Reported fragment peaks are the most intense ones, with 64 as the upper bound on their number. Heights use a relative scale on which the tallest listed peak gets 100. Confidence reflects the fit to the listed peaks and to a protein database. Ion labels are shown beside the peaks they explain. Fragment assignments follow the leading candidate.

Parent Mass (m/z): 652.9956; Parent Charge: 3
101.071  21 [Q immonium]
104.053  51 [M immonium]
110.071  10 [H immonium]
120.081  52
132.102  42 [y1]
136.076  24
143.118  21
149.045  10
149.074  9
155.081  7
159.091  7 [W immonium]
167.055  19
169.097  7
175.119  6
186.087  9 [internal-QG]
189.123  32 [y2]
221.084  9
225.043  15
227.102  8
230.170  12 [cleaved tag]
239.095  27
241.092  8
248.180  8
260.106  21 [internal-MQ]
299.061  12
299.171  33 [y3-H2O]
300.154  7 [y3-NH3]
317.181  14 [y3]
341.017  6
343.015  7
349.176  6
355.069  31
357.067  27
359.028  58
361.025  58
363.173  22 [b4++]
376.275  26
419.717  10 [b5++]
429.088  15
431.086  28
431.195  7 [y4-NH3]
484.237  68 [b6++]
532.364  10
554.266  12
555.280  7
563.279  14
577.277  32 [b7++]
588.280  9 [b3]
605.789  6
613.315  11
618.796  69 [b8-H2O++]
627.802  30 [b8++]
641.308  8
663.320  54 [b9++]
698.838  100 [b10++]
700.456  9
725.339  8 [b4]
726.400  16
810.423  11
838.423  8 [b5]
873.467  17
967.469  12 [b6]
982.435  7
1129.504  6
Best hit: [TMT6plex]-ENDHLEWTAALMQGL
Confidence in the match: 99%
Molecular formula: C83[13C]4H134N21[15N]O27S | Precursor error: +1.8 ppm | Share of listed intensity explained: 52% | Specificity: one end was not made by the enzyme | Order not fixed by the main ion series: E1-D3, L11-M12

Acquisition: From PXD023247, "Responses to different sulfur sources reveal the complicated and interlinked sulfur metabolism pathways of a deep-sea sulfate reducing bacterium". Sample origin: Oceanidesulfovibrio marinus. The digestion used trypsin. Spectra were recorded on Q Exactive Plus using HCD fragmentation.